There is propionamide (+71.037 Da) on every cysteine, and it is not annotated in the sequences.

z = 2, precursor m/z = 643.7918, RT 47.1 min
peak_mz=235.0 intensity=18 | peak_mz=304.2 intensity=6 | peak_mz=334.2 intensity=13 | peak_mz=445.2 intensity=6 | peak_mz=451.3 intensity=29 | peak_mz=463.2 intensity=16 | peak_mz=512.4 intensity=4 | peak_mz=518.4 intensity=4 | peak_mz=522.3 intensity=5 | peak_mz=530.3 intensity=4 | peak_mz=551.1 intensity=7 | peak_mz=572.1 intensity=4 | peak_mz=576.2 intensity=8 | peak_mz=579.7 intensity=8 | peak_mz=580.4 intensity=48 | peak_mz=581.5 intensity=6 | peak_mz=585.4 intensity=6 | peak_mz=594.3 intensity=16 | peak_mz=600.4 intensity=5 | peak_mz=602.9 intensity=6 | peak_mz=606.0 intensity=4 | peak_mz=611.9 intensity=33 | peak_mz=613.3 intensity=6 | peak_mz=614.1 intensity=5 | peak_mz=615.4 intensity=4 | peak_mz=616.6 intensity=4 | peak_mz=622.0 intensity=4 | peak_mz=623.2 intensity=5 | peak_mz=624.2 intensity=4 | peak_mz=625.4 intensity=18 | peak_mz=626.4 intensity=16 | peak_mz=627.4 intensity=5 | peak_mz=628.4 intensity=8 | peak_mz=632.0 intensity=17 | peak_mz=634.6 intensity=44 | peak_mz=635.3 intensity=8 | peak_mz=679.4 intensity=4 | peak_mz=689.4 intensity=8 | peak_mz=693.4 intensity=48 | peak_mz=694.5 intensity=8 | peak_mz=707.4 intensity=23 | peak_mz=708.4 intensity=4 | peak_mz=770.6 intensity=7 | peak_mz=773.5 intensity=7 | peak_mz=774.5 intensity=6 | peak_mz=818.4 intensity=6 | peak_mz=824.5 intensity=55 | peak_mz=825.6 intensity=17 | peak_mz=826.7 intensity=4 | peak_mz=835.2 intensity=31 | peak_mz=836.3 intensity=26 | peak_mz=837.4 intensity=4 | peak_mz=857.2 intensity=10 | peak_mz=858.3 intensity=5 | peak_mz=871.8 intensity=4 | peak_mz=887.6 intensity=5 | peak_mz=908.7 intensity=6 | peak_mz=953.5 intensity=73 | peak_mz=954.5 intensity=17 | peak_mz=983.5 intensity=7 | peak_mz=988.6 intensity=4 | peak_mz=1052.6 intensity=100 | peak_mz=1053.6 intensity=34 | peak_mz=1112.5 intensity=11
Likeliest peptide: SM(+15.99)VEMLEFER (confidence 0.99)
Molecular formula: C54H87N13O19S2
Precursor error: +0.6 ppm
Explained intensity: 67%
Bonds covered: 9 of 9
Measured neutral mass: 1285.569 Da
Residues the ladder does not order: none
Annotation: 304.2 = y2 | 451.3 = y3 | 580.4 = y4 | 693.4 = y5 | 824.5 = y6 | 953.5 = y7 | 1052.6 = y8 | 600.4 = y9++ | 235.0 = b2 | 334.2 = b3 | 463.2 = b4 | 594.3 = b5 | 707.4 = b6 | 983.5 = b8 | 1112.5 = b9 | 445.2 = b4-H2O | 576.2 = b5-H2O | 689.4 = b6-H2O | 818.4 = b7-H2O | 679.4 = a6 | 634.6 = p-H2O++ | 581.5 = y4 iso1 | 694.5 = y5 iso1 | 708.4 = b6 iso1 | 825.6 = y6 iso1 | 954.5 = y7 iso1 | 1053.6 = y8 iso1

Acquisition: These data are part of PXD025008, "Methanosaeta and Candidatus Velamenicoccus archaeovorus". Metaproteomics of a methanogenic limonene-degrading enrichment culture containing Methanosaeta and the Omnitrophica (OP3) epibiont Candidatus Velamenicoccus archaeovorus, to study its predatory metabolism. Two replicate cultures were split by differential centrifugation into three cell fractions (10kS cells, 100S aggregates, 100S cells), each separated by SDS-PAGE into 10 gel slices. The sample: run type: fraction series; organism: Methanosaeta and Candidatus Velamenicoccus archaeovorus (enrichment culture); material: cells; medium: methanogenic medium with limonene as carbon source; extract: 10 000 S pellet (10kS cells); fraction: gel slice 02. Digest: trypsin. Fragment spectra were generated by CID and measured on LTQ Orbitrap Velos. Fragment tolerance: 0.5 m/z.